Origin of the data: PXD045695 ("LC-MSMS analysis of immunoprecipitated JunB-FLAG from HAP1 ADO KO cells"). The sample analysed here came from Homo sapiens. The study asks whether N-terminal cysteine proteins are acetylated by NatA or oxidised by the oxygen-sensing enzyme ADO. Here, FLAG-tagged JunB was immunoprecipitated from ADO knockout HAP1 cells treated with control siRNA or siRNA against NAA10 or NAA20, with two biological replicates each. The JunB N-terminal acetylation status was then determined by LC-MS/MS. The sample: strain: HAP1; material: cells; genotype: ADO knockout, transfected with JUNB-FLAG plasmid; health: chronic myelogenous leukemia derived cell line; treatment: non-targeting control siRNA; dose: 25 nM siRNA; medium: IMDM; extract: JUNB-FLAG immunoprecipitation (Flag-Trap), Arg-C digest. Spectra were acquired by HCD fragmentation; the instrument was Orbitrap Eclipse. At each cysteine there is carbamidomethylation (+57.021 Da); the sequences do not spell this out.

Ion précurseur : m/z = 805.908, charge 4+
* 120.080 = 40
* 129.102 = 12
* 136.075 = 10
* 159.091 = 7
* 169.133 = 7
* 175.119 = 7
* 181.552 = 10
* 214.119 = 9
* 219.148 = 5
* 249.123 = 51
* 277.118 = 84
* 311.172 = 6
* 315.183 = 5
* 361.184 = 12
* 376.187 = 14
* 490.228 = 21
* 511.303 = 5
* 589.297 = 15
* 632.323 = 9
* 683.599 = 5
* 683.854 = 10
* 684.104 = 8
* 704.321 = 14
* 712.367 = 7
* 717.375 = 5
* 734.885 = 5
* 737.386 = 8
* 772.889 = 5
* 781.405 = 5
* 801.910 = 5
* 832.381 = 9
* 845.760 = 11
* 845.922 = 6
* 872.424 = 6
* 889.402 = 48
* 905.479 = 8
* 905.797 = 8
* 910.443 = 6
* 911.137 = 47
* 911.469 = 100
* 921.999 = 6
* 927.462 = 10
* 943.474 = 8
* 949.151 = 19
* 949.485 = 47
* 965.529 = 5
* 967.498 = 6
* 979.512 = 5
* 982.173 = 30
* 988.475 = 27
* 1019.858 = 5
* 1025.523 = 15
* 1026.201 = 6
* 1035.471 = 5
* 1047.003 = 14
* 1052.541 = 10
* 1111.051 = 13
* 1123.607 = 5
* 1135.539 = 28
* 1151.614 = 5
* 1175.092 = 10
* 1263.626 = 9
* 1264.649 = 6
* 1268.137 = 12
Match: FEVNPVWKKCLEEQGLKFVGQDVEGER - firm
PTMs: only the fixed ones | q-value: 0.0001 | From protein: CTP synthase 1 (CTPS1, P17812) | Location: 482-508 | Organism: Homo sapiens
Fragment annotation: 911.469 [b23+++ iso1]; 277.118 [b2]; 249.123 [a2]; 889.402 [y8]; 911.137 [b23+++]; 949.485 [y24+++ iso1]; 120.080 [imm. F]; 982.173 [y25+++]; 1135.539 [y10]; 988.475 [y9]; 490.228 [b4]; 949.151 [y24+++]; 589.297 [y5]; 1047.003 [y18++]; 376.187 [b3]; 704.321 [y6]; 1111.051 [y19++]; 361.184 [y3]; 1268.137 [y21++]; 845.760 [y21+++]; 1175.092 [y20++]; 632.323 [y11++]; 214.119 [internal VN]; 832.381 [y7]; 1263.626 [y11]; 159.091 [imm. W]; 175.119 [y1]; 910.443 [y16++]; 311.172 [internal VNP]; 845.922 [y15++]; 872.424 [b7]; 717.375 [y13++]; 781.405 [y14++]; 511.303 [internal PVWK]; 772.889 [y14-NH3++]; 315.183 [internal WK]